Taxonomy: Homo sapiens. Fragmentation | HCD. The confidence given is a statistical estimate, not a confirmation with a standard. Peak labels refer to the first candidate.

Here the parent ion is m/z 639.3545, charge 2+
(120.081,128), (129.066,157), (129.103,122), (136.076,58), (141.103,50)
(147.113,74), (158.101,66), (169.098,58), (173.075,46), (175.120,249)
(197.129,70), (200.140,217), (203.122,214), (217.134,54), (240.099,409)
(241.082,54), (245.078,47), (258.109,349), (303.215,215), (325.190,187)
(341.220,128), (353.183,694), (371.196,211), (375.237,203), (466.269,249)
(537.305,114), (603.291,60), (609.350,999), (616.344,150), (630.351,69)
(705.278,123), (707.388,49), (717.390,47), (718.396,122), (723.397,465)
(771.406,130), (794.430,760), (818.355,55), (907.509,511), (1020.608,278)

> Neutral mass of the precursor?
1276.694 Da, obtained as 2 × (m/z − 1.00728).

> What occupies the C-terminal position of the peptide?
R = arginine.

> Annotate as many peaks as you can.
175.120 = y1 | 375.237 = y3 | 609.350 = y5 | 723.397 = y6 | 794.430 = y7 | 907.509 = y8 | 1020.608 = y9 | 258.109 = b2 | 371.196 = b3 | 240.099 = b2-H2O | 241.082 = b2-NH3 | 353.183 = b3-H2O | 466.269 = b4-H2O | 537.305 = b5-H2O | 630.351 = precursor-H2O^2

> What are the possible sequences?
EQLLANPHSLR
How sure: almost certain, 99%